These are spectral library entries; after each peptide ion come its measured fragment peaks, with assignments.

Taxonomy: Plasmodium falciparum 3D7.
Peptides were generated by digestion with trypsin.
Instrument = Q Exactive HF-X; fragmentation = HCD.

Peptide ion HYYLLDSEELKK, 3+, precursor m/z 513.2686
110.072   24 (immonium H) / 120.081   19 / 129.103   35 (y1-H2O) / 130.087   18 (y1-NH3) / 147.113   29 (y1) /
175.119   23 / 200.086   100 / 227.175   8 / 228.081   66 / 246.182   24 /
271.177   14 / 301.130   10 (b2) / 314.172   7 / 326.174   4 / 327.149   19 /
368.121   4 / 385.088   5 / 425.142   7 / 446.183   7 (b3-H2O) / 464.195   13 (b3) /
472.278   28 / 497.346   10 / 524.212   7 / 541.244   7 / 577.278   23 (b4) /
605.294   4 / 639.235   5 / 644.333   4 / 646.378   4 (y5) / 690.366   4 (b5) /
702.337   5 / 733.411   8 (y6) / 738.307   7 / 837.374   9 / 848.436   10 (y7) /
896.413   5 / 950.373   8 / 964.404   5 / 1063.466   6 / 1110.513   5
Est. probability: 0.99

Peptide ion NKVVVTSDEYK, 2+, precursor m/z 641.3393
129.103   100 (y1-H2O) / 136.076   12 (immonium Y) / 147.113   18 (y1) / 184.109   14 / 185.165   18 /
198.124   10 / 204.135   12 / 209.093   40 / 213.162   19 / 226.120   48 (b2-NH3) /
228.136   8 / 243.146   47 (b2) / 307.177   14 / 310.179   20 (y2) / 318.179   19 /
324.204   20 (b3-H2O) / 325.190   11 (b3-NH3) / 342.215   56 (b3) / 421.209   7 (y3-H2O) / 431.262   27 /
439.222   7 (y3) / 441.283   13 (b4) / 447.235   7 / 530.328   8 / 554.248   8 (y4) /
562.258   6 / 584.339   8 / 589.304   6 / 598.392   14 / 631.300   6 /
643.414   28 / 742.326   20 (y6) / 841.396   31 (y7) / 940.465   69 (y8) / 976.440   7 /
1021.531   5 (y9-H2O) / 1039.536   50 (y9) / 1276.656   9 / 1277.651   13 / 1278.672   5
Est. probability: 0.99